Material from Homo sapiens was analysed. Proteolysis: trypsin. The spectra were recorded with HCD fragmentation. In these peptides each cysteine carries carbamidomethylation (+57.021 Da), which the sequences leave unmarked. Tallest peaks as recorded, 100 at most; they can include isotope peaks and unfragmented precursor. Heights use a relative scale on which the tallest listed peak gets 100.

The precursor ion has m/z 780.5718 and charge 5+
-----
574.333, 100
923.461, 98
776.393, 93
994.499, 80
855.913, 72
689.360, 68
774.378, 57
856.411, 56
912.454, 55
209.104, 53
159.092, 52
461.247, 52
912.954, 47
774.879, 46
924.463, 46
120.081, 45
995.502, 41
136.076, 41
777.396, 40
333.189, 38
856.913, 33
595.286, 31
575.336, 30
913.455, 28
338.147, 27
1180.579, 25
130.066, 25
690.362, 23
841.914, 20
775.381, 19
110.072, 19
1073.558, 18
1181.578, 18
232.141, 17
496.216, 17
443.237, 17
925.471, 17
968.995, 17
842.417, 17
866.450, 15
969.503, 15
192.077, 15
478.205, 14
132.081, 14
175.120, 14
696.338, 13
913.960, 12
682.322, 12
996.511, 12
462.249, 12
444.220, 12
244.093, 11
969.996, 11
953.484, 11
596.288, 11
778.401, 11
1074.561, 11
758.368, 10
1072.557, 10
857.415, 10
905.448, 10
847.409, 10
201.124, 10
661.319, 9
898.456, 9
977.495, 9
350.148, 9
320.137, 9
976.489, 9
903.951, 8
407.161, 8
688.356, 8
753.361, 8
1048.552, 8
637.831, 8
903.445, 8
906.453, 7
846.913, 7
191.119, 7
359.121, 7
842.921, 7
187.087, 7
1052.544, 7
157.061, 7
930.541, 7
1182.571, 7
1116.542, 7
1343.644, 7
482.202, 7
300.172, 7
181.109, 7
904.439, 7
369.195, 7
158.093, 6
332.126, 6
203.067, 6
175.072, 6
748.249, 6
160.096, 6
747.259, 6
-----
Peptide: AHESAVTGLSLHATGDYLLSSSDDQYWAFSDIQTGR
P(correct): 0.99
Close rivals: none in contention
Mods: none
Calculated monoisotopic mass: 3897.8082 Da
Intensity explained: 86%
Backbone bonds with an ion: 23 of 35
From protein: Pre-mRNA-processing factor 19 (PRPF19, Q9UMS4)
Neutral mass: 3897.823 Da
Stretches of unproven order: A1-H2, S4-A5, L9-A13, G15-D16, S20-Q25
Annotation:
110.072,imm H
120.081,imm F
136.076,imm Y
157.061,internal SS-H2O
158.093,y1-NH3
159.092,imm W
160.096,imm W iso1
175.072,internal SS
175.120,y1
181.109,a2
201.124,internal VT
203.067,internal SD
209.104,b2
232.141,y2
244.093,internal DQ
320.137,b3-H2O
333.189,y3
338.147,b3
359.121,internal DDQ
407.161,internal DQY
443.237,y4-H2O
444.220,y4-NH3
461.247,y4
462.249,y4 iso1
478.205,b5-H2O
496.216,b5
574.333,y5
575.336,y5 iso1
595.286,b6
596.288,b6 iso1
637.831,b13++
688.356,b14++
689.360,y6
690.362,y6 iso1
696.338,b7
753.361,b8
774.378,b16++
774.879,b16++ iso1
775.381,b16++ iso2
776.393,y7
777.396,y7 iso1
778.401,y7 iso2
846.913,b17-H2O++
847.409,b17-H2O++ iso1
855.913,b17++
856.411,b17++ iso1
856.913,b17++ iso2
857.415,b17++ iso3
903.445,b18-H2O++
903.951,b18-H2O++ iso1
905.448,y8-H2O
906.453,y8-H2O iso1
912.454,b18++
912.954,b18++ iso1
913.455,b18++ iso2
913.960,b18++ iso3
923.461,y8
924.463,y8 iso1
925.471,y8 iso2
968.995,b19++
969.503,b19++ iso1
969.996,b19++ iso2
976.489,y9-H2O
977.495,y9-H2O iso1
994.499,y9
995.502,y9 iso1
996.511,y9 iso2
1048.552,b11-H2O
1180.579,y10
1181.578,y10 iso1
1343.644,y11